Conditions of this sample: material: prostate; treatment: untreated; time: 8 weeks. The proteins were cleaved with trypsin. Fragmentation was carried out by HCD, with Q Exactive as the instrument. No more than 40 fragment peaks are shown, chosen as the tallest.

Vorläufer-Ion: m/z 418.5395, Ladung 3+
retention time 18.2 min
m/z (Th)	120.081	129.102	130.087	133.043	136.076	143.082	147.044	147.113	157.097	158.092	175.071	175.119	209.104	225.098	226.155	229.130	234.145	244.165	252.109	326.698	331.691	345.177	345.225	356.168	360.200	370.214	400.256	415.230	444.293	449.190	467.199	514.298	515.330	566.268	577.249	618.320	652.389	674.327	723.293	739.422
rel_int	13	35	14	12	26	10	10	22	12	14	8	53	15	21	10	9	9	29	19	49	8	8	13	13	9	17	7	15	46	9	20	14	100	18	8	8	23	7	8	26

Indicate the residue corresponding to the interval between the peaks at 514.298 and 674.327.
A difference of 160.029 is observed; it matches cysteine (C) with carbamidomethylation, residue mass 160.031.

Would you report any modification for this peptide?
Yes. Mods: carbamidomethylation on C6.

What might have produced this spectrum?
1) HNSQLC[Carbamidomethyl]VGNPK - 99%

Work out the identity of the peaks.
129.102: y1-H2O, 130.087: y1-NH3, 133.043: imm C(cam), 147.113: y1, 225.098: b4-H2O 2+, 226.155: y2-H2O, 244.165: y2, 252.109: b2, 415.230: y4, 449.190: b4-H2O, 467.199: b4, 514.298: y5, 674.327: y6, 723.293: b6-NH3

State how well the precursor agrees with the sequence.
Calc. m/z 418.5400, error -1.3 ppm.